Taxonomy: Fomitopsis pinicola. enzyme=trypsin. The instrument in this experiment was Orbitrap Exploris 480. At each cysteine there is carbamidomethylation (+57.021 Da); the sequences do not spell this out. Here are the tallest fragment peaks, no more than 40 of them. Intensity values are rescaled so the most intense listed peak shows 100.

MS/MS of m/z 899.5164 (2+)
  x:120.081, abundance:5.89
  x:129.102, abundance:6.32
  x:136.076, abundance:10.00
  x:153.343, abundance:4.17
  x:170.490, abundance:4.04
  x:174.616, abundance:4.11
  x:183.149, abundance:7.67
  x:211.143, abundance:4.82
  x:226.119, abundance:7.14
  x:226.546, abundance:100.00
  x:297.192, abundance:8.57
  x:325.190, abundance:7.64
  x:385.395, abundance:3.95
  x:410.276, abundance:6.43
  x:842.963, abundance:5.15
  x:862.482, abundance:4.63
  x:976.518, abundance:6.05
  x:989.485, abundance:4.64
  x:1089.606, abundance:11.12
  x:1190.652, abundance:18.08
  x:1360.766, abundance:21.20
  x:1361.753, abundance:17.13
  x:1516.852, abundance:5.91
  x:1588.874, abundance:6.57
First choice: IPAGVGLTLNSLYINPR [very strong]
Molecular formula: C82H136N22O23; Error: +1.9 ppm; Matched intensity: 39%; Backbone bonds with an ion: 8 of 16; Observed mass: 1797.018 Da; Order not fixed by the main ion series: G4-V5, G6-L7, S11-R17
Marked peaks: 1360.766 [y12+]; 1190.652 [y10+]; 1089.606 [y9+]; 136.076 [imm. Y]; 183.149 [a2+]; 325.190 [int. INP]; 226.119 [int. PAG]; 976.518 [y8+]; 1516.852 [y14+]; 842.963 [y16++]; 211.143 [b2+]; 862.482 [y7+]